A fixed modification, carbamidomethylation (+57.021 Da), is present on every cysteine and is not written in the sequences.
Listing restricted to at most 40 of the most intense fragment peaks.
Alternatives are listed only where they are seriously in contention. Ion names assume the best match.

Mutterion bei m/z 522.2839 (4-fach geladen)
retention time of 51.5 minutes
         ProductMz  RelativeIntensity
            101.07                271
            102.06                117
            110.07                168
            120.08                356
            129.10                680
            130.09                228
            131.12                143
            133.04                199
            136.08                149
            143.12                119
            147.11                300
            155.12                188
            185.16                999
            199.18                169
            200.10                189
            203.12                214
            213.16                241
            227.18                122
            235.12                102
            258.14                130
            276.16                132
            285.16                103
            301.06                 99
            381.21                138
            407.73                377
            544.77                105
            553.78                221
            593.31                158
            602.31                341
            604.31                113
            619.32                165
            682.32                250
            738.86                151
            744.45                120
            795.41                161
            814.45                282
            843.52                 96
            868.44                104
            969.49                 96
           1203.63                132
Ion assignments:
147.11 → y1 +K
276.16 → y2 +E
868.44 → y7
969.49 → y8 +T
553.78 → y9^2 +H
1203.63 → y10 +P
602.31 → y10^2
682.32 → y11^2 +C
738.86 → y12^2 +L
795.41 → y13^2 +L
213.16 → b2 +VI
129.10 → y1-H2O
130.09 → y1-NH3
258.14 → y2-H2O
544.77 → y9-H2O^2
593.31 → y10-H2O^2
381.21 → b4-NH3
185.16 → a2
199.18 → int LL-CO
227.18 → int LL
235.12 → int PH
285.16 → int QGV
101.07 → Imm-Q
102.06 → Imm-E
110.07 → Imm-H
133.04 → Imm-C(cam)
Plausible peptides:
#1 VIQGVLLCPHTHLQDVEK [near certain]
Modifications: only the fixed ones
Chemical formula: C92H152N26O27S
Calculated mass: 2085.1041 Da
Neutral mass: 2085.106 Da

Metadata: Sample from Homo sapiens. Experimental condition: material: ejaculated spermatozoa. Digest: trypsin. Spectra were acquired by HCD fragmentation.